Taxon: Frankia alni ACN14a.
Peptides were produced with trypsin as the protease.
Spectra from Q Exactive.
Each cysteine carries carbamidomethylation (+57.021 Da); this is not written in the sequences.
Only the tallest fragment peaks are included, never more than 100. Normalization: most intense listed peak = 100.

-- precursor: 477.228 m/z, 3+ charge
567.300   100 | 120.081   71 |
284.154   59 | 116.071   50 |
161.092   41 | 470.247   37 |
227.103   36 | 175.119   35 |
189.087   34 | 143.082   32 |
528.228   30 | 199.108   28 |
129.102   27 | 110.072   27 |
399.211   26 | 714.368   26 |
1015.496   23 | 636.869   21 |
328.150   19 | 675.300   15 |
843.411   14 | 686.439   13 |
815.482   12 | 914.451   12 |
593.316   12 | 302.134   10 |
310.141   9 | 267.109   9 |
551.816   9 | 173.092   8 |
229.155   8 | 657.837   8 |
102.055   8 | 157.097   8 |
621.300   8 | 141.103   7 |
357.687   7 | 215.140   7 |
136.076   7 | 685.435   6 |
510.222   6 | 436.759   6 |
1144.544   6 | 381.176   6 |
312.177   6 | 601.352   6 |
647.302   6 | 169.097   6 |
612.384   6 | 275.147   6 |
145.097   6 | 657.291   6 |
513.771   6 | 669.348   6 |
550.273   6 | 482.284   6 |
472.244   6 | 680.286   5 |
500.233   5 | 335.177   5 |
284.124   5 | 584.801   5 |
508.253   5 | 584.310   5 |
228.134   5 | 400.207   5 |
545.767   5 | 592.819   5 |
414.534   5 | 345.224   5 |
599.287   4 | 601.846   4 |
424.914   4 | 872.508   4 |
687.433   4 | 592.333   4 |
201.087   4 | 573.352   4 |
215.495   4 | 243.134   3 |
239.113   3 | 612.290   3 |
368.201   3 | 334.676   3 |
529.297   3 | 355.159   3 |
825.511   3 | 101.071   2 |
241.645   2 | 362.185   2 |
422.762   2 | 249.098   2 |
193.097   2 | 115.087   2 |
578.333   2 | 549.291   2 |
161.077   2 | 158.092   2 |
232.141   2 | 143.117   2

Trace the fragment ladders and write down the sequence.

Precursor at m/z 477.228 and 3+, hence neutral mass 1428.662 Da.

y ladder from the C-terminus, baseline water + proton = 19.018:
y1 175.119: +156.101 = R
y2 312.177: +137.058 = H
y3 399.211: +87.034 = S
y4 470.247: +71.036 = A
y5 567.300: +97.053 = P
y6 714.368: +147.068 = F
y7 843.411: +129.043 = E
y8 914.451: +71.040 = A
y9 1015.496: +101.045 = T
y10 1144.544: +129.048 = E
Mass difference, last y ion to MH+: 285.13 = possibly E + R

These singly charged ions give only part of the sequence: {285.13}ETAEFPASHR.

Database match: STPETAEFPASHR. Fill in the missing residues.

285.13 = STP (calculated 285.132)
Calculated mass 1428.663 Da; observed 1428.662 Da.

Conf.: 99%
Interpreted peaks:
y1 +R	175.119
y2 +H	312.177
y3 +S	399.211
y4 +A	470.247
y5 +P	567.300
y5(2+)	284.154
y6 +F	714.368
y6(2+)	357.687
y7 +E	843.411
y8 +A	914.451
y9 +T	1015.496
y9(2+)	508.253
y10 +E	1144.544
y11(2+) +P	621.300
y11(3+)	414.534
b2 +ST	189.087
y1-NH3	158.092
y5-H2O	549.291
y5-NH3	550.273
y5-H2O(2+)	275.147
y11-H2O(2+)	612.290
a2	161.092
int PA-CO	141.103
int TA-CO	145.097
int PA	169.097
int TA	173.092
int TP	199.108
int AE	201.087
int PE	227.103
int ETA-H2O	284.124
int ETA	302.134
int TPE-H2O	310.141
int TPE	328.150
int PETAE	528.228
int PETAEF	675.300
imm. E	102.055
imm. H	110.072
imm. F	120.081